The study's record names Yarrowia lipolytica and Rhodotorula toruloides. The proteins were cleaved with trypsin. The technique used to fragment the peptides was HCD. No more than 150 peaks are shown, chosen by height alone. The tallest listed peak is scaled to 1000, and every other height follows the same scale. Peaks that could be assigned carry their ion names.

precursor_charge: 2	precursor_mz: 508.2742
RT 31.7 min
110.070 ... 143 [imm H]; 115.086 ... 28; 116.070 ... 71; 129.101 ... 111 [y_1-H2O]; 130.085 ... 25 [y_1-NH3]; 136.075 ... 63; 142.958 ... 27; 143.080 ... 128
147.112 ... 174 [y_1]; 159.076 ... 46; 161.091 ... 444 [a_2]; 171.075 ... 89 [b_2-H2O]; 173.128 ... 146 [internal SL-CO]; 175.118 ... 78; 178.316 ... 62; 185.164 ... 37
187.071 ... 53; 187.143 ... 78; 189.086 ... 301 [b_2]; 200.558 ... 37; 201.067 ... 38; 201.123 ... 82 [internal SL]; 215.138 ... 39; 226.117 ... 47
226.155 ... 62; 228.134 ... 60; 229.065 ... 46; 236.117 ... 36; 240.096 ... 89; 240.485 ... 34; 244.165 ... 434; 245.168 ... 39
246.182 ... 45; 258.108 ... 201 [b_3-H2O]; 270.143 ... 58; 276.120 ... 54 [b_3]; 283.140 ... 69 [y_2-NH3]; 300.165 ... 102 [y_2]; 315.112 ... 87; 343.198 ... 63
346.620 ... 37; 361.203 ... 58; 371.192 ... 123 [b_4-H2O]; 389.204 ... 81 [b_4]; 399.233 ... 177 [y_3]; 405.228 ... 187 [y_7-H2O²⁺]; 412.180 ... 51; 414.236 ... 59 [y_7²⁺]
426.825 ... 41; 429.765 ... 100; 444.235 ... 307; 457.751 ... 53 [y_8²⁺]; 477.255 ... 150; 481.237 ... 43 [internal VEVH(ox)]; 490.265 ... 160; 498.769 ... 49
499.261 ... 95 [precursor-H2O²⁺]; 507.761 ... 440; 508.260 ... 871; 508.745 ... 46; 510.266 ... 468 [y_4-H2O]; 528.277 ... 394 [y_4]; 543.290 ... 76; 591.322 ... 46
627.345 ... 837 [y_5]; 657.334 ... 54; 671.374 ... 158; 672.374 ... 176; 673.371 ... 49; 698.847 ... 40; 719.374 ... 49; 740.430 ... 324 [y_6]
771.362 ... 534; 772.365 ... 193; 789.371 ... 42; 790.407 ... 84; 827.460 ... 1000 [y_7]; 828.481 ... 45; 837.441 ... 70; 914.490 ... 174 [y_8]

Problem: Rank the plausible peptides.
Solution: TSSLVEVH(ox)K
Posterior probability: 0.90
Alternatives: none

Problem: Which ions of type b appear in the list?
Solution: b2, b3 and b4.

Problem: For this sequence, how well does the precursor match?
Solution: The calculated value is m/z 508.2746, and the resulting error is -0.7 ppm.